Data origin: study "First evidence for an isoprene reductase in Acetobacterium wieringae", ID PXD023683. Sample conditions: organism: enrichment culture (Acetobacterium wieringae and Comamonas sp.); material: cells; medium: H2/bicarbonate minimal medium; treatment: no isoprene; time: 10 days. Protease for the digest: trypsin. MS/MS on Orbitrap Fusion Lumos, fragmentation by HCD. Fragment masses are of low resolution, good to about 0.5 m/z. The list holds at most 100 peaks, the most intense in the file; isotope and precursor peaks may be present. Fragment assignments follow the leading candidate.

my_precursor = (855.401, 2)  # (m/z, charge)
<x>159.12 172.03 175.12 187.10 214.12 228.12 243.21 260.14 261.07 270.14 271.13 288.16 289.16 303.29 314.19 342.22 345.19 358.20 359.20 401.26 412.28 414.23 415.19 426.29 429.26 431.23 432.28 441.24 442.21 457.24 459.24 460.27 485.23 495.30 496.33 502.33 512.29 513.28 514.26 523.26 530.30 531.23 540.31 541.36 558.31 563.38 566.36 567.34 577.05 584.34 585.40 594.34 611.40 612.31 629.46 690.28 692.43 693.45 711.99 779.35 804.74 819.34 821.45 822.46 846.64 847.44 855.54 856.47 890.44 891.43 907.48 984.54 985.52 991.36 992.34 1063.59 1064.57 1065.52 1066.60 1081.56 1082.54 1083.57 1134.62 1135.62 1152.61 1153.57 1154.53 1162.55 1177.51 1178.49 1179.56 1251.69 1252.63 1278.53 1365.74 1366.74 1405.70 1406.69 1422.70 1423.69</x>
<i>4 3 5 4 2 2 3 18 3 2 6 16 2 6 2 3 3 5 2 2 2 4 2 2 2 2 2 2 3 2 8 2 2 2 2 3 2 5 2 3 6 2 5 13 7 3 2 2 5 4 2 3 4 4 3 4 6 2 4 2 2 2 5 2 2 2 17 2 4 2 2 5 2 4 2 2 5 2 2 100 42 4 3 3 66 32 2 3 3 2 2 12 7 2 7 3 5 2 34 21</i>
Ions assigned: 159.12 Imm-W, 175.12 y1, 260.14 a2, 288.16 b2, 303.29 y2, 345.19 b3, 414.23 y3-H2O, 432.28 y3, 441.24 b4-H2O, 442.21 b4-NH3, 459.24 b4, 460.27 b4 M+1, 530.30 a5, 540.31 b5-H2O, 541.36 b5-NH3 or y8^2, 558.31 b5, 563.38 y4, 611.40 b6-H2O, 629.46 b6, 692.43 y5, 693.45 y5 M+1, 711.99 y12^2, 821.45 y6, 822.46 y6 M+1, 984.54 y7, 985.52 y7 M+1, 1063.59 y8-H2O, 1064.57 y8-NH3, 1065.52 y8-NH3 M+1, 1081.56 y8, 1082.54 y8 M+1, 1134.62 y9-H2O, 1135.62 y9-NH3, 1152.61 y9, 1153.57 y9 M+1, 1251.69 y10, 1252.63 y10 M+1, 1278.53 b11, 1365.74 y11, 1366.74 y11 M+1, 1405.70 y12-NH3, 1406.69 y12-NH3 M+1, 1422.70 y12, 1423.69 y12 M+1
Hits:
1. TWGNVAPYEEMEKR: 0.99
Formula: C75H112N20O24S
Calculated mass: 1708.7879 Da
Measured neutral mass: 1708.787 Da
Residues whose order the peaks leave open: T1-W2